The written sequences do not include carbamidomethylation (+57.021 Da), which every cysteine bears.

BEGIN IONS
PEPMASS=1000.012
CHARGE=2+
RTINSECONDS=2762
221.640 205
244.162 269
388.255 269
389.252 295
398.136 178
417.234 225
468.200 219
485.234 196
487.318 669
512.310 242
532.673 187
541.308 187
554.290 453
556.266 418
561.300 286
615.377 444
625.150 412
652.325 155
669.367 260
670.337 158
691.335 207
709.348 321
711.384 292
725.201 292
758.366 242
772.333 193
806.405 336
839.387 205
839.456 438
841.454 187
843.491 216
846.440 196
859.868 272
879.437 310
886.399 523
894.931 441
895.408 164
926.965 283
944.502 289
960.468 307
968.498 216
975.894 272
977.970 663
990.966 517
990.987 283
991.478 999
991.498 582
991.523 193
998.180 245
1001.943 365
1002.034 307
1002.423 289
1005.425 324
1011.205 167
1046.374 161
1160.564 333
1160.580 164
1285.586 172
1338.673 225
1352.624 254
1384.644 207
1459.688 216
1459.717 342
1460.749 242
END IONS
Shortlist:
1. LQGLQEGLESDDVQVQIK 0.99
Monoisotopic mass: 1998.0269 Da
Share of listed intensity explained: 25%
Cleavages seen: 10 of 17
Measured neutral mass: 1998.009 Da
Identified fragments: y_3+ (388.255), y_4+ (487.318), y_5+ (615.377), b_6-NH3+ (652.325), b_6+ (669.367), b_7-NH3+ (709.348), b_8+ (839.456), y_16++ (879.437), y_8+ (944.502), b_9+ (968.498), p-NH3++ (991.498), y_10+ (1160.580), b_12+ (1285.586), b_13+ (1384.644), y_13+ (1459.717)

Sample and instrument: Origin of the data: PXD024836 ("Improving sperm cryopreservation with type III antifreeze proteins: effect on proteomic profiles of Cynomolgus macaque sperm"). The sample: organism: Macaca fascicularis; material: sperm. Peptides were produced with trypsin as the protease. The instrument used was timsTOF Pro.